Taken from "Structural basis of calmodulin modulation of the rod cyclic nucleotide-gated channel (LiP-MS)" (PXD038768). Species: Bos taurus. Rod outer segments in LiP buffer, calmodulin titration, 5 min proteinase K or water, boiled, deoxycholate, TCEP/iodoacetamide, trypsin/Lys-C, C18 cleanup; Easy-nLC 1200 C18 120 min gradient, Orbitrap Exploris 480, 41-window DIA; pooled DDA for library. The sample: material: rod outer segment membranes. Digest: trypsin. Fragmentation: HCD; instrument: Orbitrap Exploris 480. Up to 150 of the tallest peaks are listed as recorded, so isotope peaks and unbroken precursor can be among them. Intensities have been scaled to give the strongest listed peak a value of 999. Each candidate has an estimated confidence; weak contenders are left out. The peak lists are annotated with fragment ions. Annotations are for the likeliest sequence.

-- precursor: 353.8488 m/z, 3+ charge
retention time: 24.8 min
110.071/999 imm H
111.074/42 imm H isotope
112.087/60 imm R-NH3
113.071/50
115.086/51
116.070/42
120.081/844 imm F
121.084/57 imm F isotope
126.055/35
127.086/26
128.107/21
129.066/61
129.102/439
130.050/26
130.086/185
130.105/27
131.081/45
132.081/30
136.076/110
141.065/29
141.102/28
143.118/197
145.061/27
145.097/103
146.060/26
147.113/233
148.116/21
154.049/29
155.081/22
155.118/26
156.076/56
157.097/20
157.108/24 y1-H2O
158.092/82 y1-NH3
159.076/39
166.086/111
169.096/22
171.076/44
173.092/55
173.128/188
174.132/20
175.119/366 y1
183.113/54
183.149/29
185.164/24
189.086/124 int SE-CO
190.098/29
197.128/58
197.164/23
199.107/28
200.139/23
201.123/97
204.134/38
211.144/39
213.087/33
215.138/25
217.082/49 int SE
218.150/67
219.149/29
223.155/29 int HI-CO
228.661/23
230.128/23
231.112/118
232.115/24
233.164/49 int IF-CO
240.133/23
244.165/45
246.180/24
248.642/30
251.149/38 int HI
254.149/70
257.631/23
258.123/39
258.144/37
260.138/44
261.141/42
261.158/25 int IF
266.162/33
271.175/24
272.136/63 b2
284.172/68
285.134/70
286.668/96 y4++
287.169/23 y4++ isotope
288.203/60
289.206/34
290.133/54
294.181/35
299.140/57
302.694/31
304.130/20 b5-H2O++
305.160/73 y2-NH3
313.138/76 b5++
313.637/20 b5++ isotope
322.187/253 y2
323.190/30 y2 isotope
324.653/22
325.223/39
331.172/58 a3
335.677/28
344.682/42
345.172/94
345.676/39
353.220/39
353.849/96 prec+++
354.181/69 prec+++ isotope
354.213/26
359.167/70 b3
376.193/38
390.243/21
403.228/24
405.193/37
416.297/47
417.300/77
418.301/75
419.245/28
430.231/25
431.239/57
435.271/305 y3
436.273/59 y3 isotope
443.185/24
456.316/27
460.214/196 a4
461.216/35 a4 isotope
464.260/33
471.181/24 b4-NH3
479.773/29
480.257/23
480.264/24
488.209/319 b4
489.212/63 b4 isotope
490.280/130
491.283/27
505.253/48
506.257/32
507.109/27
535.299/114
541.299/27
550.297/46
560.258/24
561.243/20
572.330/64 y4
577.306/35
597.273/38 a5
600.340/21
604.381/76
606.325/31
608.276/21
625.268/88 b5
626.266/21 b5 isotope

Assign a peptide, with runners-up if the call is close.
RDSEHIFR (99%)

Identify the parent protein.
Protein kinase C (PRKCQ, A0AAA9SST1), residues 323 to 330.

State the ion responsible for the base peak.
Assignment for m/z 110.071: imm H, i.e. the immonium ion of histidine.

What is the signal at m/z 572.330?
m/z 572.330 is due to y4, that is, the last 4 residues (HIFR), charge 1+.